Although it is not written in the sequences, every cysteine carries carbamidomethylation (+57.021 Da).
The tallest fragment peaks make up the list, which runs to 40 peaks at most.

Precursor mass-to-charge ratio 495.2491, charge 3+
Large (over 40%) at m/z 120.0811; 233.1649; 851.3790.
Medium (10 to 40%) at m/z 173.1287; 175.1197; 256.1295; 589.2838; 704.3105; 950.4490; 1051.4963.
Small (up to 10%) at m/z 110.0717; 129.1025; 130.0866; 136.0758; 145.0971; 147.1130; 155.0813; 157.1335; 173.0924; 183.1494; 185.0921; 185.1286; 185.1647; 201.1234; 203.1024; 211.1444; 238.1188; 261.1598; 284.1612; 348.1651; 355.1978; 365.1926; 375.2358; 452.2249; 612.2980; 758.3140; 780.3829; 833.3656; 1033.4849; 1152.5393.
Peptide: FLATTVFDHSW[Trp->Kynurenin]R 0.90
Formula: C69H98N18O19 | Mass error: -0.1 ppm | Intensity explained: 84% | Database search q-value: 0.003 | Observed mass: 1482.725 Da | Stretches of unproven order: F1-L2
Fragment matches: imm H at 110.0717, imm F at 120.0811, int AT-CO at 145.0971, int AT-H2O at 155.0813, int LA-CO at 157.1335, int AT at 173.0924, int TV-CO at 173.1287, y1 at 175.1197, int TT-H2O at 185.0921, int LA at 185.1286, int TV at 201.1234, int TT at 203.1024, a2 at 233.1649, b2 at 261.1598, y2-NH3 at 348.1651, y2 at 365.1926, y3 at 452.2249, y4 at 589.2838, y10^2 at 612.2980, y5 at 704.3105, y6-H2O at 833.3656, y6 at 851.3790, y7 at 950.4490, y8-H2O at 1033.4849, y8 at 1051.4963, y9 at 1152.5393

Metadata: Organisms in this study: Spodoptera frugiperda and Trichoplusia ni. Recorded for this sample: strain: Sf21; material: cells; extract: tryptic peptides, high pH reversed-phase prefractionated; method: MaxQuant Andromeda peak list, HCD FTMS. Protease used: trypsin. Fragment peaks have been charge-reduced to 1+ wherever their charge could be determined.